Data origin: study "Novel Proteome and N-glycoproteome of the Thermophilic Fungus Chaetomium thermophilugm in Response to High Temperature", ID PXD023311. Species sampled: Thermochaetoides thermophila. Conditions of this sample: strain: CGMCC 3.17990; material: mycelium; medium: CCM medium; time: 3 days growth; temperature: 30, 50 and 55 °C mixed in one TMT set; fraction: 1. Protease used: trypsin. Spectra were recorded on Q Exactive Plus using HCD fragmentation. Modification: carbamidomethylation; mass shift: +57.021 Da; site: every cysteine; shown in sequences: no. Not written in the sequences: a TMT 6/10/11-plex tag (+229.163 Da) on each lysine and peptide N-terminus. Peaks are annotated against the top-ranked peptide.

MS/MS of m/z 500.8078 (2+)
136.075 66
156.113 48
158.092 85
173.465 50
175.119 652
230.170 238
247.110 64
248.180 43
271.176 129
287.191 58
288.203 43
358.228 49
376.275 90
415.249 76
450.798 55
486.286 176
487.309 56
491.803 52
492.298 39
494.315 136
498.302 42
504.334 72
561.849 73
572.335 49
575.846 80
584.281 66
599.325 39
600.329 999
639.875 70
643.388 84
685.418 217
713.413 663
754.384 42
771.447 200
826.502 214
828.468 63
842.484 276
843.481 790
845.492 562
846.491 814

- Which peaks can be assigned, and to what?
  y1 +R = 175.119 | y2 +L = 288.203 | y6 = 643.388 | b1 +G = 287.191 | b2 +A = 358.228 | b3 +G = 415.249 | b4 +A = 486.286 | b5 +N = 600.329 | b6 +I = 713.413 | b7 +L = 826.502 | y1-NH3 = 158.092 | y2-NH3 = 271.176 | y4-NH3 = 498.302 | a5 = 572.335 | a6 = 685.418 | parent-H2O++ = 491.803 | parent-NH3++ = 492.298 | cleaved tag = 230.170

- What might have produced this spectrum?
  * GAGANILR [99%]